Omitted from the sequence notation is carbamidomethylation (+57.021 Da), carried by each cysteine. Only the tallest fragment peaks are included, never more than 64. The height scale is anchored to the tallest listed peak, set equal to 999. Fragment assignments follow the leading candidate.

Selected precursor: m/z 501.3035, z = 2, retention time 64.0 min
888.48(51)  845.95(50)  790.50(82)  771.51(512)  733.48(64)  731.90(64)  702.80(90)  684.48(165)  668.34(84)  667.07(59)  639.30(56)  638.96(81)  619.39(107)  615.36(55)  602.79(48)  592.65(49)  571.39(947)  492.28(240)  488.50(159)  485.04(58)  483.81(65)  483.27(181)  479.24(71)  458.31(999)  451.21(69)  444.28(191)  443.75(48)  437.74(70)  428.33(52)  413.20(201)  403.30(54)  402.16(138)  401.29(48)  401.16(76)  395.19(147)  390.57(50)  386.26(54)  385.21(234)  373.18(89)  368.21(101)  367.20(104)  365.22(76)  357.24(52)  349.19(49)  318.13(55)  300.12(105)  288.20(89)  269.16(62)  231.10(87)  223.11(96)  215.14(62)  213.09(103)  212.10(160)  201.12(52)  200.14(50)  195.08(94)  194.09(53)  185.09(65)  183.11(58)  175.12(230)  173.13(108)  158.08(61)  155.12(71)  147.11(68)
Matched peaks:
- 175.12: y(1)
- 288.20: y(2)
- 401.29: y(3)
- 458.31: y(4)
- 571.39: y(5)
- 684.48: y(6)
- 771.51: y(7)
- 386.26: y(7)^2
- 231.10: b(2)
- 318.13: b(3)
- 213.09: b(2)-H2O
- 300.12: b(3)-H2O
- 413.20: b(4)-H2O
- 173.13: int(SI-CO)
- 183.11: int(SI-H2O)
- 201.12: int(SI)
Peptide call: ETSILGLLR, probability 99%
Modified residues: none
Molecular formula: C44H80N12O14
Monoisotopic mass: 1000.5917 Da
Matched intensity: 48%
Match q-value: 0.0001
Species: Toxoplasma gondii
Neutral mass: 1000.592 Da

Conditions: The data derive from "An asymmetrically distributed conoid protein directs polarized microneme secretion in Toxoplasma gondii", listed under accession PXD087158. Organism: Toxoplasma gondii ME49. Proximity-labelling proteomics in Toxoplasma gondii to map protein neighbourhoods of the inner conoid. CF5-TurboID samples were compared with cytosolic TurboID controls, and N- and C-terminal ICAT TurboID fusions were compared with matching controls, with two to three biological replicates each. Proteins were cut into peptides with trypsin.